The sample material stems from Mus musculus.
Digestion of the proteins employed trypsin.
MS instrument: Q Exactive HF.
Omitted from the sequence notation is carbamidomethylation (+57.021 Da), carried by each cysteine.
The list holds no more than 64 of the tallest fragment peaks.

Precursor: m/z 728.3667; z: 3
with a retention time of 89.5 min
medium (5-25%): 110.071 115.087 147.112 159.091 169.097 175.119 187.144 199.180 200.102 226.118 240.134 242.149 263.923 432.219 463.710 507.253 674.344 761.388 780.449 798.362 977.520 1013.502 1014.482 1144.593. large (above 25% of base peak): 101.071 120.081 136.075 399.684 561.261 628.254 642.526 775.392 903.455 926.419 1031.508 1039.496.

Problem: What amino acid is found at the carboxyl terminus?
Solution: That is arginine (R).

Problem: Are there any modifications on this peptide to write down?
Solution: No, nothing to report.

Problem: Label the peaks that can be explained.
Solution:
175.119  y1 +R
432.219  y3 +QE
561.261  y4 +E
674.344  y5 +L
775.392  y6 +T
903.455  y7 +Q
1031.508  y8 +Q
1144.593  y9 +I
628.254  b6
798.362  b8 +VA
926.419  b9 +Q
1039.496  b10 +L
1013.502  y8-H2O
1014.482  y8-NH3
507.253  y8-H2O(2+)
200.102  internal-AQ
242.149  internal-QL
101.071  immonium Q

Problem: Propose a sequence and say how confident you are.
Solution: PGEQSEVAQLIQQTLEQER 99%

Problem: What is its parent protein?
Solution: Neurabin-2 (Ppp1r9b, Q6R891), residues 585 to 603.

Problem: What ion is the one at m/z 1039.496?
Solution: Peak at m/z 1039.496, assigned b10: the first 10 residues (PGEQSEVAQL), charge 1+.

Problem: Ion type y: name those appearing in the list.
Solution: y1, y3, y4, y5, y6, y7, y8 and y9.

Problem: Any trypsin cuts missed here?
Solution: No missed sites.